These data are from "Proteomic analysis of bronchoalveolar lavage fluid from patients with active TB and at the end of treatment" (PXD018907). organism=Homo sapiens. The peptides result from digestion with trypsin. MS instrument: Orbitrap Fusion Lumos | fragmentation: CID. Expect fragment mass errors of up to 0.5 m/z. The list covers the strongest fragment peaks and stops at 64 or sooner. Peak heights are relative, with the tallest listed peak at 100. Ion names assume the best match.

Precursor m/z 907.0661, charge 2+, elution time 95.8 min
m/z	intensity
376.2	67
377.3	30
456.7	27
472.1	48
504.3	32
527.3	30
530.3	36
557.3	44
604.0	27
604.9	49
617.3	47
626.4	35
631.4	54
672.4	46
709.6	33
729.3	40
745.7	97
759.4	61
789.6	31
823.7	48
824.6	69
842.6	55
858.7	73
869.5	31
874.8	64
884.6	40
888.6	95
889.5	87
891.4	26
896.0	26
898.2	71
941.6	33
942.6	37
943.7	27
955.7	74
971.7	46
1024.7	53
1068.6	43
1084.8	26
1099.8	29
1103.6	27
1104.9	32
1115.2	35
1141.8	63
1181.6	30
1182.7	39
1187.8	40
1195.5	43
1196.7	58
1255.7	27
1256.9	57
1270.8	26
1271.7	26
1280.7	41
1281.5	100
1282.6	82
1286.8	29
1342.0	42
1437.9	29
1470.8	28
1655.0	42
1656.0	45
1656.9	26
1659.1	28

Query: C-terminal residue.
Lysine, symbol K.

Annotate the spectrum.
y1 +K(tmt) 376.2 | y2 +Q 504.3 | y3 +I 617.3 | y4 +Q 745.7 | y5 +L 858.7 | y6 +L 971.7 | y7 +L 1084.8 | y8 +G 1141.8 | y9 +E 1270.8 | y10 +A 1342.0 | b2 +(tmt)-EL 472.1 | b4 +AE 672.4 | b5 +G 729.3 | b6 +L 842.6 | b7 +L 955.7 | b8 +L 1068.6 | b9 +Q 1196.7 | b11 +IQ 1437.9 | precursor-H2O++ 898.2 | y9 iso1 1271.7

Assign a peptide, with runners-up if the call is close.
(tmt)-ELAEGLLLQIQK(tmt)
Probability: 99%